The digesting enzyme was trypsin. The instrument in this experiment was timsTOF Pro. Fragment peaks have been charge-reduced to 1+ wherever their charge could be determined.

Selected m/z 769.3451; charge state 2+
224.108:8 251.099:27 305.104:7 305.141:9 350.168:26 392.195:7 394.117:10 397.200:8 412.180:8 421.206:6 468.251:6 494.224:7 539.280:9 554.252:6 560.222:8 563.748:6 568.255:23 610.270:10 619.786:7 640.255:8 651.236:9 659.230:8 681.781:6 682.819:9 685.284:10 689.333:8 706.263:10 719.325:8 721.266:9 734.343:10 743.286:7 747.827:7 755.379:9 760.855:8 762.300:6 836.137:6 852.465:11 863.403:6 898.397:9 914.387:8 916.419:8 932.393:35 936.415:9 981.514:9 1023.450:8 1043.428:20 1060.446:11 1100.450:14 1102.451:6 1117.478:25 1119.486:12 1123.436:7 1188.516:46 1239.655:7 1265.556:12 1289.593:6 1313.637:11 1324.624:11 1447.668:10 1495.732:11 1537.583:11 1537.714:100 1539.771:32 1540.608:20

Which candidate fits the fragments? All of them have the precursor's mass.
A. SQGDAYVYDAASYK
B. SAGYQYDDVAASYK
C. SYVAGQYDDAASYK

SYVAGQYDDAASYK, labeled C. b and y ions matched in the spectrum: 3 for A, 2 for B and 9 for C.

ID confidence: firm, 99%
Interpreted peaks: {"y3": 397.20, "y4": 468.25, "y5": 539.28, "y8": 932.39, "y9": 1060.45, "y10": 1117.48, "y11": 1188.52, "b2": 251.10, "b3": 350.17, "b4": 421.21, "y8-H2O": 914.39, "y9-NH3": 1043.43, "y10-NH3": 1100.45}